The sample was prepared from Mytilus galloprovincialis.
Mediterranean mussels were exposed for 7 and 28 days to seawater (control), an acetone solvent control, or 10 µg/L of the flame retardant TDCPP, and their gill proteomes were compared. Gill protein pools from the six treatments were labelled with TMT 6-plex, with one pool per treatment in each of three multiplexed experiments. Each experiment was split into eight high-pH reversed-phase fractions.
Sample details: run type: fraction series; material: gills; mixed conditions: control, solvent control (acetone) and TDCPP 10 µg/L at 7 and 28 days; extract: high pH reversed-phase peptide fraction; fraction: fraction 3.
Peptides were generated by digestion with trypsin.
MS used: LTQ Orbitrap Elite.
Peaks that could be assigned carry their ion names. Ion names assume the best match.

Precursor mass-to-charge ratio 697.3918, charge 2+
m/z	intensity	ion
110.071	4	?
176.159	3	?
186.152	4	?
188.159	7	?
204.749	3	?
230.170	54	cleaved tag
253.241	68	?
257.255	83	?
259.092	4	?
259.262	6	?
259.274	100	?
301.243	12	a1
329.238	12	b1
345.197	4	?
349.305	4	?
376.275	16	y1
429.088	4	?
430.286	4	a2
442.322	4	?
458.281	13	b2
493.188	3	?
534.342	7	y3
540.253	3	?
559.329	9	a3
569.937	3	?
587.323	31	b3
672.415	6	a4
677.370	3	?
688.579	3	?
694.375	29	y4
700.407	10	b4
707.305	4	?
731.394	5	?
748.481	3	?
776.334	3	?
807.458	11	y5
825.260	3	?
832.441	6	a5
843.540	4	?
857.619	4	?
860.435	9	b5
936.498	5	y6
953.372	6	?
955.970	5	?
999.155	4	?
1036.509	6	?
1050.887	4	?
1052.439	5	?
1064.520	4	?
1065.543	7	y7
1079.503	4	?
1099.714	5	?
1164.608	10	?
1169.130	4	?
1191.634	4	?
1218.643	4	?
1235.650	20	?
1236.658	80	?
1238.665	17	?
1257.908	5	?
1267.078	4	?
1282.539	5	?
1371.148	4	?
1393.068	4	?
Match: [TMT6plex]-VEEIC[Carbamidomethyl]GTK[TMT6plex]
P(correct): 0.99
Not ruled out: -
Formula: C54[13C]8H106N12[15N]2O19S
Monoisotopic mass: 1392.7688 Da
Intensity explained: 31%
Bonds covered: 6 of 7
Taxon: Mytilus galloprovincialis
Precursor neutral mass: 1392.769 Da